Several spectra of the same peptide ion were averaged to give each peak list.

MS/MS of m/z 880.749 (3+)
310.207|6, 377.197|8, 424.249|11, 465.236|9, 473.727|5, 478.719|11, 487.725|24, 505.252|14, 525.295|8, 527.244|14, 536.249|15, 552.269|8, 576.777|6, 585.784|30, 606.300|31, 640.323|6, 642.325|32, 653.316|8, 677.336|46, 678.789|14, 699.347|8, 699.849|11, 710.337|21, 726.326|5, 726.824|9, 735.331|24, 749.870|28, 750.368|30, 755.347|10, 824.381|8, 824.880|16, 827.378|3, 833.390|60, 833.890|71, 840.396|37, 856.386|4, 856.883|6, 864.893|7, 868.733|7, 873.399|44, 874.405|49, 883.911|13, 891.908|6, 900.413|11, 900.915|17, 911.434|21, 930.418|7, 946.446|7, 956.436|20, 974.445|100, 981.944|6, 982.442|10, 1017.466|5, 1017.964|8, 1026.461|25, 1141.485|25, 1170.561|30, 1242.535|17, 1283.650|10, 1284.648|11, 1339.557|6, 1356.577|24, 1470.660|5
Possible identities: {"HVDISTGYTPVLN(deam)TDDAYATQETK": "almost certain"}
PTMs: deamidation on N13
Bond coverage: 18 of 23
Order not fixed by the main ion series: H1-I4, E22-K24
Fragment ions:
974.45: b9
833.89: y15 2+
874.41: b8 iso1
677.34: y6
873.40: b8
840.40: y7
642.33: b12 2+
606.30: y5
1170.56: b11
585.78: b11 2+
750.37: b14 2+
1141.49: y10
1026.46: y9
487.73: b9 2+
710.34: b7
911.43: y8
956.44: b9-H2O
900.92: b17 2+
1242.54: y11
824.88: y15-H2O 2+
536.25: b10 2+
527.24: b10-H2O 2+
505.25: y4
478.72: b9-H2O 2+
1284.65: b12 iso1
699.85: b13 2+
1283.65: b12
982.44: b18 2+
726.82: y13-H2O 2+
465.24: b4
377.20: y3
1017.96: b19 2+
653.32: b6
552.27: b5
946.45: a9
856.88: b16-NH3 2+
576.78: b11-H2O 2+
310.21: internal-PVL
891.91: b17-H2O 2+
1339.56: y12-H2O
856.39: b16-H2O 2+

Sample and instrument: Organism: Zea mays. The method of fragmentation was CID.